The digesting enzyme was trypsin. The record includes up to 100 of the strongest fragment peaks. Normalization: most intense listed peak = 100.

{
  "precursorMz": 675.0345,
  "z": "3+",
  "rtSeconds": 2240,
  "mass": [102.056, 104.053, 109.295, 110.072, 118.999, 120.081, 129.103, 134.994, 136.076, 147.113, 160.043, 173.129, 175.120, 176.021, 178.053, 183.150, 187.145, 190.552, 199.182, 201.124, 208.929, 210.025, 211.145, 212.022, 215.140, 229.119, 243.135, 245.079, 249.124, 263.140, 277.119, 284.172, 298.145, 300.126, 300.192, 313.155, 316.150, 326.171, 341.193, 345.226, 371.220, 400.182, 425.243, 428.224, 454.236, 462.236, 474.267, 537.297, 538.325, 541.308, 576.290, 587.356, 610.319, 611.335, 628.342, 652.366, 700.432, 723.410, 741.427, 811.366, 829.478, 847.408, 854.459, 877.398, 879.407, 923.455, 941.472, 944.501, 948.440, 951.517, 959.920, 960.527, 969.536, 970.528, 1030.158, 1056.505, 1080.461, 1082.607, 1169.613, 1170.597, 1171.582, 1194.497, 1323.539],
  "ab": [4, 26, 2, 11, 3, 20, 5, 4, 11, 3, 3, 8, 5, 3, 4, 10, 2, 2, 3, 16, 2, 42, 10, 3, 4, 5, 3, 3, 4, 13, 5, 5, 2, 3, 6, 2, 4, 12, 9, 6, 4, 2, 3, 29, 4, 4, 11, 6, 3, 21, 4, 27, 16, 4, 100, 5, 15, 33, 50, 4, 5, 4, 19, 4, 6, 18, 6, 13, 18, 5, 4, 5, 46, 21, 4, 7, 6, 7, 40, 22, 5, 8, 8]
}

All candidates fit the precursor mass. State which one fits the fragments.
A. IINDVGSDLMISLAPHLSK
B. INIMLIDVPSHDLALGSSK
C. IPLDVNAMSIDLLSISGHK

Option: C; peptide: IPLDVNAMSIDLLSISGHK. The number of matched b and y ions is 3 for A, 1 for B and 16 for C.

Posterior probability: 0.99
Peak assignments: 628.342 y6+; 741.427 y7+; 969.536 y9+; 723.410 b7+; 428.224 y4+; 104.053 imm. M; 541.308 y5+; 854.459 b8+; 923.455 b9-H2O+; 610.319 int(PLDVNA); 201.124 int(SI); 326.171 int(PLD); 110.072 imm. H; 183.150 a2+; 211.145 b2+; 341.193 y3+; 173.129 int(SI-CO); 1082.607 y10+; 941.472 b9+; 652.366 b6+; 229.119 int(LD); 129.103 y1-H2O+; 951.517 y9-H2O+; 284.172 y2+; 316.150 int(SID); 371.220 y7++; 425.243 int(PLDV); 147.113 y1+; 538.325 b5+; 400.182 int(DVNA)